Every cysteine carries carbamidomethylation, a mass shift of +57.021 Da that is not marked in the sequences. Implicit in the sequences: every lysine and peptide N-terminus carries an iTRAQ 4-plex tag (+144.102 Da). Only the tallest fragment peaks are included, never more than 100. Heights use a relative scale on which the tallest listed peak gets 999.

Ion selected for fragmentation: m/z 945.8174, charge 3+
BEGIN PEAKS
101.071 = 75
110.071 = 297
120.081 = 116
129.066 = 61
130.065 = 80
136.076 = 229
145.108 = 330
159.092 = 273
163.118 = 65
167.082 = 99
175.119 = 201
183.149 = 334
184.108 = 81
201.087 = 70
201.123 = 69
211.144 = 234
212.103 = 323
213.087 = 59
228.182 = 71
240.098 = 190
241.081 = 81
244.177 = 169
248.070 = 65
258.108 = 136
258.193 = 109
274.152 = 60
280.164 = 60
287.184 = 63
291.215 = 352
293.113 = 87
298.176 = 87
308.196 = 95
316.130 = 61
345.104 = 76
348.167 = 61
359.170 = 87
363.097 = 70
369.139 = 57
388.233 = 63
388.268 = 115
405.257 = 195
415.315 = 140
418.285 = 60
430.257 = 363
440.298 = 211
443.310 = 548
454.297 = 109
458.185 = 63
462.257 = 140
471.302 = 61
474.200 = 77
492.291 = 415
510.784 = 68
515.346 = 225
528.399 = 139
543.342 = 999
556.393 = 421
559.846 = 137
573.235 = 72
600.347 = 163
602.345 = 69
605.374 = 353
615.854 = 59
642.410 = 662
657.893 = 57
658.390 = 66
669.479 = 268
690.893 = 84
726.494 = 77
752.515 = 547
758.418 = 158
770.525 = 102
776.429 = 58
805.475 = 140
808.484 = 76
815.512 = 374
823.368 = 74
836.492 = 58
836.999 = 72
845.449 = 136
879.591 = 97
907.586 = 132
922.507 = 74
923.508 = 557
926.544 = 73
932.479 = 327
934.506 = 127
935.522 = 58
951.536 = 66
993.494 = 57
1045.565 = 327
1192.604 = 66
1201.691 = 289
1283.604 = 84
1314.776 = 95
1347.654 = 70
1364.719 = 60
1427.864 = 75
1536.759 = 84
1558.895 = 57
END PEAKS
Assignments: immonium Q at 101.071, immonium Y at 136.076, whole tag at 145.108, immonium W at 159.092, b1 at 244.177, internal PLS-H2O at 280.164, y1 at 291.215, internal PLS at 298.176, internal SCD at 363.097, y2-NH3 at 388.233, y2 at 405.257, b2 at 430.257, y3 at 492.291, a3 at 515.346, b3 at 543.342, internal PLSCD at 573.235, y4 at 605.374, b4 at 642.410, b5 at 805.475, y6 at 815.512, y7-H2O at 926.544
Peptide matches:
#1 VWLVYEQEQPLSCDEPILSNK (99%)
Theoretical neutral mass: 2834.4404 Da; Error: -3.5 ppm; Share of listed intensity explained: 35%; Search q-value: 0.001; Protein's organism: Mus musculus; Measured neutral mass: 2834.430 Da; Specificity: one end was not made by the enzyme; Residues the ladder does not order: E6-E15, P16-I17

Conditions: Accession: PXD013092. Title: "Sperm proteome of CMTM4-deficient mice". Sample organism: Mus musculus. Sample conditions: material: sperm; itraq mix: Cmtm4 knockout and wild type. The digestion used trypsin. Measurements were performed with Q Exactive as the instrument.